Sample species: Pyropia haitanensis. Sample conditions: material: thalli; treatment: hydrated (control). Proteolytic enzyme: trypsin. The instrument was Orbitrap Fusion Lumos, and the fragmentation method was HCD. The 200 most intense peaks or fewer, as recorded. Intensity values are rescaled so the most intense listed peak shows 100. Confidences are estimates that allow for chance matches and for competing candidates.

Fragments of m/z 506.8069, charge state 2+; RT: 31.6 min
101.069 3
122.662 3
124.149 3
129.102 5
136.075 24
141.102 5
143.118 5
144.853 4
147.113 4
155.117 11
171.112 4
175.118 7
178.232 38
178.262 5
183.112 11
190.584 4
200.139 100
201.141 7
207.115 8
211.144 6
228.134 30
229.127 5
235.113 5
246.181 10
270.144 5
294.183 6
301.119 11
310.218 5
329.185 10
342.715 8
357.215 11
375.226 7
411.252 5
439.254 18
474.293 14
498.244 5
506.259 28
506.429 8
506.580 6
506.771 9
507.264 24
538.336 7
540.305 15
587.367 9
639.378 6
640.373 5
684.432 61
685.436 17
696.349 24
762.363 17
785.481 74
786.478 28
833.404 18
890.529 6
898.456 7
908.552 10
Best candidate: NITPLVEVK
How sure: near certain
Modifications: none; Elemental formula: C46H81N11O14; Mass error: +2.8 ppm; Explained intensity: 53%; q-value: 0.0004; Order not shown by the fragments: N1-I2
Fragment annotation:
| m/z | ion |
|---|---|
| 147.11 | y1 |
| 246.18 | y2 |
| 375.23 | y3 |
| 474.29 | y4 |
| 587.37 | y5 |
| 684.43 | y6 |
| 342.72 | y6++ |
| 785.48 | y7 |
| 228.13 | b2 |
| 329.19 | b3 |
| 129.10 | y1-H2O |
| 357.22 | y3-H2O |
| 200.14 | a2 |
| 211.14 | internal PL |
| 439.25 | internal PLVE |
| 201.14 | a2 isotope |
| 685.44 | y6 isotope |
| 786.48 | y7 isotope |